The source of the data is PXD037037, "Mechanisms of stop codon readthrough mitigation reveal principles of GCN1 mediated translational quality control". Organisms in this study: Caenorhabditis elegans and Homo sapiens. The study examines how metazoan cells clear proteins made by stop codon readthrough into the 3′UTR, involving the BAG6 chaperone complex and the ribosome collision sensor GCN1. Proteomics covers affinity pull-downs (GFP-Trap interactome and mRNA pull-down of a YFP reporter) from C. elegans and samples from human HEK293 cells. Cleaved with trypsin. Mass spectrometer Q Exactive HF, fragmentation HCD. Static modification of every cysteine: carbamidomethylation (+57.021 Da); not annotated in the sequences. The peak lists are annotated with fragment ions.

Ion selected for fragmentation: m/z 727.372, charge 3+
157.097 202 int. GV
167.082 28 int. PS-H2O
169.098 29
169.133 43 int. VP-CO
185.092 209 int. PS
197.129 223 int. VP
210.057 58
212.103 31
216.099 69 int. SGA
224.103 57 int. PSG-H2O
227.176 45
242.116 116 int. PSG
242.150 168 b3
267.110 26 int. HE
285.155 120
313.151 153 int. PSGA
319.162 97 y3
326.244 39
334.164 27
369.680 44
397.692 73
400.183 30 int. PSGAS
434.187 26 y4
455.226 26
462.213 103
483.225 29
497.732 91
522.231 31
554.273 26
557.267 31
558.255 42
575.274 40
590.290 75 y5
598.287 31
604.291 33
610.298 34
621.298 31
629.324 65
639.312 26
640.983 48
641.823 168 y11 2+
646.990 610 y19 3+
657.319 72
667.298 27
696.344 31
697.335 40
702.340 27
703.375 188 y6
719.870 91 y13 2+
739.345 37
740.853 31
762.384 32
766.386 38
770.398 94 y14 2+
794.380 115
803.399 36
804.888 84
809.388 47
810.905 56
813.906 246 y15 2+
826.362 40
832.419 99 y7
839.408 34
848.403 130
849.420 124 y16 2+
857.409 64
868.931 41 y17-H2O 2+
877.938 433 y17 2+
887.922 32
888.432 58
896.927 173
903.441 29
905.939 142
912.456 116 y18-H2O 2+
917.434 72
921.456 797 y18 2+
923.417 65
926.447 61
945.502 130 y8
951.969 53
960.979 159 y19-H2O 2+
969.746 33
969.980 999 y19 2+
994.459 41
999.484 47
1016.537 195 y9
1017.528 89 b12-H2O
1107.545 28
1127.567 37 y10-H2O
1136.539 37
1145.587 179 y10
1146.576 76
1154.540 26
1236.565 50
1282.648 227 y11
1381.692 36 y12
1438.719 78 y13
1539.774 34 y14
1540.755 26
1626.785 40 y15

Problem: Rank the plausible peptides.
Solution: AAVPSGASTGVHEALELRDGDK [99%]